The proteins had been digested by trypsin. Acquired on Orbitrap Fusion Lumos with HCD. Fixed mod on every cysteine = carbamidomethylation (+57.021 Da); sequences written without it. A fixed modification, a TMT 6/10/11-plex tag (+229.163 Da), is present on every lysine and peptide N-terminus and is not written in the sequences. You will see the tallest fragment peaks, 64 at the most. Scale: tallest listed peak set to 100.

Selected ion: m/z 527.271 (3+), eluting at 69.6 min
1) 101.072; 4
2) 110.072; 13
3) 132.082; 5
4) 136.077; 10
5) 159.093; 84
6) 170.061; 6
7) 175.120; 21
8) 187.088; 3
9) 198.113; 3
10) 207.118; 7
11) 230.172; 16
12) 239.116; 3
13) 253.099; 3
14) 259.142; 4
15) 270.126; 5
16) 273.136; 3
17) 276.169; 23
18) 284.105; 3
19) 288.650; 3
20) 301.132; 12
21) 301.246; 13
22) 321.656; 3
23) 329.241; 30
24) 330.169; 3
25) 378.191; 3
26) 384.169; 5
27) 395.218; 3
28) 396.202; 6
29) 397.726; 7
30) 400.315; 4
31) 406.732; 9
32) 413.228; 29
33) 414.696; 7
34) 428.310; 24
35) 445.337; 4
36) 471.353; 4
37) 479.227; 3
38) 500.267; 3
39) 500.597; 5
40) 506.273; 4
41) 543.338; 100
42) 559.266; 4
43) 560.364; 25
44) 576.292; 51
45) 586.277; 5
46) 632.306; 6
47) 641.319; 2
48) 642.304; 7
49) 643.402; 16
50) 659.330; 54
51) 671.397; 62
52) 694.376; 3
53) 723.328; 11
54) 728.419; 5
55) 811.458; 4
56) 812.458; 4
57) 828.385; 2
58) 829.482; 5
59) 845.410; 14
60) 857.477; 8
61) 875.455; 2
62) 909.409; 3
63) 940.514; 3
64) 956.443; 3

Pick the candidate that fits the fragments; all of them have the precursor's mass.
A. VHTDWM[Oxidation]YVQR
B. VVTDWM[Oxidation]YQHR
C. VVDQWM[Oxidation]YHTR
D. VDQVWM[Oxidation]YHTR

The answer is C. Matched b and y ions per candidate: 2 for A, 3 for B, 13 for C and 11 for D.

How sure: 99%
Fragment ions: 543.338: b3, 159.093: immonium W, 671.397: b4, 659.330: y5-CH4SO, 576.292: y4, 329.241: b1, 413.228: y3, 428.310: b2, 276.169: y2, 175.120: y1, 230.172: intact tag, 643.402: a4, 845.410: y6-CH4SO, 301.246: a1, 110.072: immonium H, 301.132: int. YH, 723.328: y5, 136.077: immonium Y, 857.477: b5, 207.118: y3++, 396.202: y3-NH3, 829.482: a5, 101.072: immonium Q, 559.266: y4-NH3, 400.315: a2, 259.142: y2-NH3, 239.116: int. HT, 940.514: b6-CH4SO, 395.218: y3-H2O, 273.136: int. YH-CO, 288.650: y4++, 909.409: y6, 198.113: y3-H2O++